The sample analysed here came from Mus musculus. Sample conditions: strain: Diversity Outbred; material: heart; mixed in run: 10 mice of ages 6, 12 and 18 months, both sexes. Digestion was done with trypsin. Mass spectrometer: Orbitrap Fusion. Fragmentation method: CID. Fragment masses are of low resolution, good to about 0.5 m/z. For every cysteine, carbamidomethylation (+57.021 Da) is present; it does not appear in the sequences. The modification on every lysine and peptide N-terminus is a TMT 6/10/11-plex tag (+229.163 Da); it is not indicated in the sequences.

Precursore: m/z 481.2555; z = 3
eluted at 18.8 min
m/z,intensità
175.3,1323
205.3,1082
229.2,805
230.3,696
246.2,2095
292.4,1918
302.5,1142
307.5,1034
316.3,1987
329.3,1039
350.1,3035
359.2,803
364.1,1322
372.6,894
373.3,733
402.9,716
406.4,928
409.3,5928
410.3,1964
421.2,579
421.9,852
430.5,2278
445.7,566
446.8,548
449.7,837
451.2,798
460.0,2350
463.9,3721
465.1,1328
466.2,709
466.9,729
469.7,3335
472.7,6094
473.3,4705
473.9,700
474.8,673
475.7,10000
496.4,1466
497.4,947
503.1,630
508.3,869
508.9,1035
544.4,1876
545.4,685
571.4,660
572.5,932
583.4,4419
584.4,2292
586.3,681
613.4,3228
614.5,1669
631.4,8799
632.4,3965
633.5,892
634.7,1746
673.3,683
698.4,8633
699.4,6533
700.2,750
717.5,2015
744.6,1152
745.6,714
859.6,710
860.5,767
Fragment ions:
175.3 → y(1)+
409.3 → y(3)+
205.3 → y(3)++
496.4 → y(4)+
583.4 → y(5)+
292.4 → y(5)++
698.4 → y(6)+
350.1 → y(6)++
406.4 → y(7)++
449.7 → y(8)++
329.3 → b(1)+
544.4 → b(3)+
631.4 → b(4)+
744.6 → b(5)+
859.6 → b(6)+
473.9 → b(7)++
634.7 → b(10)++
613.4 → b(4)-H2O+
430.5 → b(2)+ or b(6)++
475.7 → p-H2O+++
410.3 → y(3)+ isotope
545.4 → b(3)+ isotope
614.5 → b(4)-H2O+ isotope
632.4 → b(4)+ isotope
745.6 → b(5)+ isotope
Candidate: VTNSLDSSPHR
Estimated probability: 99%
Formula: C57[13C]4H101N18[15N]O21
Calculated mass: 1440.7524 Da
Bonds covered: 8 of 10
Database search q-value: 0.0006
Protein: Ryanodine receptor 2 (Ryr2, E9Q401)